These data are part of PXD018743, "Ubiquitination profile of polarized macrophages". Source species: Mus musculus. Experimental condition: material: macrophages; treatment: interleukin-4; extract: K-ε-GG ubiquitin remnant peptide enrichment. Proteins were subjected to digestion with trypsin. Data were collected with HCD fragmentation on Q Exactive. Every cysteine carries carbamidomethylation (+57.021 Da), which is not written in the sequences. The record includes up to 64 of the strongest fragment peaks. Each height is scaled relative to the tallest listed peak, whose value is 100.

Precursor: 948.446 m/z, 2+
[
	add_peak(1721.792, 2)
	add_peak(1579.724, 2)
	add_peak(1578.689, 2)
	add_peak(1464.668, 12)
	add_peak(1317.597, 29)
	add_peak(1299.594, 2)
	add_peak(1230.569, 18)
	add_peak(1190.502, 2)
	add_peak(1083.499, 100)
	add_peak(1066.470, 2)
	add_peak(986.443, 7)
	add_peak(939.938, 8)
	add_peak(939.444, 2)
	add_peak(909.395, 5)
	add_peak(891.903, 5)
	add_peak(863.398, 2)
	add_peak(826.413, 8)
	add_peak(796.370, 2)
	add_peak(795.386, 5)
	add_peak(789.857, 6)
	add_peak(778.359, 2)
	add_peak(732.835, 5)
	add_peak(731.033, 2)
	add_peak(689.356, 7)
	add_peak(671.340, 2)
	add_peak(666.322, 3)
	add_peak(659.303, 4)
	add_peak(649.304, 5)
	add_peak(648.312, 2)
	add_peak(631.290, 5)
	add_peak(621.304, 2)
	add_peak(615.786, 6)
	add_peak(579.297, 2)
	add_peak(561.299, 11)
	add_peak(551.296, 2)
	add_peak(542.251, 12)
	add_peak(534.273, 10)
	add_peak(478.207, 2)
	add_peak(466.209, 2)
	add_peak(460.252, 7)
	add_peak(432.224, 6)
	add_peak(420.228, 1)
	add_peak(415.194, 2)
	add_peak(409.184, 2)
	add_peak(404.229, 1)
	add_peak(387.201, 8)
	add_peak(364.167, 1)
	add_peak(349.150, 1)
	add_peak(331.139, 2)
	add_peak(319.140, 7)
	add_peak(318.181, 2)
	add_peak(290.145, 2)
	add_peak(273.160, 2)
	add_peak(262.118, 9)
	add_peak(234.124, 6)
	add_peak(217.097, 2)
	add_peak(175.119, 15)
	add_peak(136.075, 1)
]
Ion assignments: {"175.119": "y1", "234.124": "int. FN-28", "262.118": "int. FN", "290.145": "y2", "318.181": "b3", "319.140": "int. GFN", "331.139": "int. NFS-18", "349.150": "int. NFS", "404.229": "a4", "409.184": "int. FNF", "415.194": "b4-17", "432.224": "b4", "460.252": "y4", "466.209": "int. GFNF", "542.251": "y9^2+", "551.296": "a5", "561.299": "y5", "579.297": "b5", "615.786": "y10^2+", "648.312": "b6-18", "649.304": "b6-17", "659.303": "y11^2+", "666.322": "b6", "671.340": "y6-18", "689.356": "y6", "732.835": "y12^2+", "789.857": "y13^2+", "795.386": "b7-18", "796.370": "b7-17", "826.413": "y7", "863.398": "y14^2+", "891.903": "y15^2+", "939.444": "precursor-18^2+", "939.938": "precursor-17^2+", "986.443": "y8", "1066.470": "y9-17", "1083.499": "y9", "1190.502": "b10-17", "1230.569": "y10", "1299.594": "y11-18", "1317.597": "y11", "1464.668": "y12"}
Best hit: LGFNFSFPCHQTGLDR - secure
Modified residues: only the fixed ones
Calculated monoisotopic mass: 1894.8785 Da
Share of listed intensity explained: 87%
Cleavages seen: 14 of 15
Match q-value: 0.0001
From protein: Hexokinase-3 (Hk3, Q3TRM8)